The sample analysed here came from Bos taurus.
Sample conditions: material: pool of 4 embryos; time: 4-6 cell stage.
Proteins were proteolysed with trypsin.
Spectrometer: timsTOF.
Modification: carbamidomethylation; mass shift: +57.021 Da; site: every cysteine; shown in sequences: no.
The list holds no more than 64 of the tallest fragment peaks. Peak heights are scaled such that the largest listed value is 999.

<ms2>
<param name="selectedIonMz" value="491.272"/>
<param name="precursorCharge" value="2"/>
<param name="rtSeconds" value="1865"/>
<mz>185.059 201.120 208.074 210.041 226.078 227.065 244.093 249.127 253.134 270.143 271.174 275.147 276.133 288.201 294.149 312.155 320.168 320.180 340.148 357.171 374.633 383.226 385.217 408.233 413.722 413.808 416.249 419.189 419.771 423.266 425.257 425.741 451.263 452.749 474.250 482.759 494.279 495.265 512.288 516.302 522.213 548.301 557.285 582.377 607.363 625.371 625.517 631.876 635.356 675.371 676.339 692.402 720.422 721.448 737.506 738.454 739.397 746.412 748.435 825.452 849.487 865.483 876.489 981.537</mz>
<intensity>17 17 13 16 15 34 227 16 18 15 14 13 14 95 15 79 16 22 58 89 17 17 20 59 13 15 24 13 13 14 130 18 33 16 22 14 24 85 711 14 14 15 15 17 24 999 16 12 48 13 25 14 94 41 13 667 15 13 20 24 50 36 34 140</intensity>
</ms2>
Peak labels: 288.201 [y2], 425.257 [y3], 512.288 [y4], 625.371 [y5], 738.454 [y6], 244.093 [b2], 357.171 [b3], 557.285 [b5], 271.174 [y2-NH3], 408.233 [y3-NH3], 494.279 [y4-H2O], 495.265 [y4-NH3], 607.363 [y5-H2O], 849.487 [y7-NH3], 226.078 [b2-H2O], 227.065 [b2-NH3], 340.148 [b3-NH3], 676.339 [b6-H2O], 482.759 [p-NH3++], 981.537 [p], 201.120 [LS internal], 451.263 [LLSH internal]
Proposed sequence: DQLLSHLR
Confidence: 99%
Modified residues: none | Formula: C42H72N14O13 | Backbone bonds with an ion: 5 of 7 | From protein: NLR family pyrin domain containing 13 (NLRP13, G3MYV6) | Residues: 15-22